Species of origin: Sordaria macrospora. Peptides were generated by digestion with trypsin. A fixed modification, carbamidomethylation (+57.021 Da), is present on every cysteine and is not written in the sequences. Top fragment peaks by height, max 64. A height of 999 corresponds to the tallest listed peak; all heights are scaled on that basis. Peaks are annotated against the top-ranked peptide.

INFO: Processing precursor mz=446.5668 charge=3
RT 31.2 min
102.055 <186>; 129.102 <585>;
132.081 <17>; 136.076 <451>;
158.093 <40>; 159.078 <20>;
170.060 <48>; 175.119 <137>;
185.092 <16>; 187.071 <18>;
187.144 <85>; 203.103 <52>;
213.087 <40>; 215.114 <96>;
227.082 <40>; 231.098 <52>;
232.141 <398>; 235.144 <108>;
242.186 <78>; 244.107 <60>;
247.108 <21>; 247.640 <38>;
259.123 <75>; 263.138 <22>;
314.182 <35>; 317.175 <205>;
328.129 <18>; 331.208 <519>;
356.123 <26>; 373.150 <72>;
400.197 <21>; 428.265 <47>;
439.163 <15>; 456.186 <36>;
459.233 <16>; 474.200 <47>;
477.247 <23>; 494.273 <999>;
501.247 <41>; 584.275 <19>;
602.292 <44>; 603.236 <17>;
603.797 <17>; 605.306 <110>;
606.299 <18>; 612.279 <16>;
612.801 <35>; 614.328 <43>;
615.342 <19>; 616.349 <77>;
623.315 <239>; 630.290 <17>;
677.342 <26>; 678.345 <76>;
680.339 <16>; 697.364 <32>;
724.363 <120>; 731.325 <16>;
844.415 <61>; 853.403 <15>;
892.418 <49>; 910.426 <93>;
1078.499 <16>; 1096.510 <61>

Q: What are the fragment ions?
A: 102.06 [immonium E]; 136.08 [immonium Y]; 158.09 [y1-NH3]; 159.08 [internal GE-CO]; 175.12 [y1]; 187.07 [internal GE]; 203.10 [internal ET-CO]; 213.09 [internal ET-H2O]; 215.11 [y2-NH3]; 231.10 [internal ET]; 232.14 [y2]; 235.14 [internal YV-CO]; 242.19 [b2]; 244.11 [internal WG]; 247.64 [y4(2+)]; 263.14 [internal YV]; 314.18 [y3-NH3]; 331.21 [y3]; 373.15 [internal WGE]; 428.27 [b3]; 474.20 [internal WGET]; 477.25 [y4-NH3]; 494.27 [y4]; 501.25 [internal KWGE]; 603.80 [y10-H2O(2+)]; 605.31 [y5-H2O]; 612.80 [y10(2+)]; 614.33 [b5]; 623.32 [y5]; 697.36 [b6-H2O]; 724.36 [y6]; 844.42 [b7]; 853.40 [y7]; 892.42 [y8-H2O]; 910.43 [y8]; 1078.50 [y9-H2O]; 1096.51 [y9]

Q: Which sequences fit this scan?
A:
1. LKWGETEYVGR, confident, 99%

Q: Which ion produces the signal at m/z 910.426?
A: Peak at m/z 910.426, assigned y8: the last 8 residues (GETEYVGR), charge 1+.

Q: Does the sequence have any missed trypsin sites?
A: 1, on the C-terminal side of K2.

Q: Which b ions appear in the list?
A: b2, b3, b5 and b7.

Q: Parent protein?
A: Sm protein F (SMACR_02352, A0A8S8ZX96), residues 24 to 34.